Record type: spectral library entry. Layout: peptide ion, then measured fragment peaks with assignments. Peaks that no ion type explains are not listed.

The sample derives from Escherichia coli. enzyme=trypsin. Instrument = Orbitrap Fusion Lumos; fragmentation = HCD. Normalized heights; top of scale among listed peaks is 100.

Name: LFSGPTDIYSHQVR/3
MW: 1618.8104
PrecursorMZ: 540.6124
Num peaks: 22
175.120 3 y1
233.166 34 a2
261.161 18 b2
274.188 2 y2
314.136 2 int. PTD
348.193 3 b3
402.247 3 y3
452.227 2 int. SHQV
502.918 2 y13^3
503.252 2 y13^3 iso1
534.609 18 parent-H2O^3
608.312 16 y10^2
626.339 6 y5
636.823 15 y11^2
671.333 7 y12-H2O^2
680.339 100 y12^2
744.868 2 y13-H2O^2
753.873 14 y13^2
789.403 13 y6
902.487 5 y7
1017.514 4 y8
1118.562 2 y9
Match probability: 99%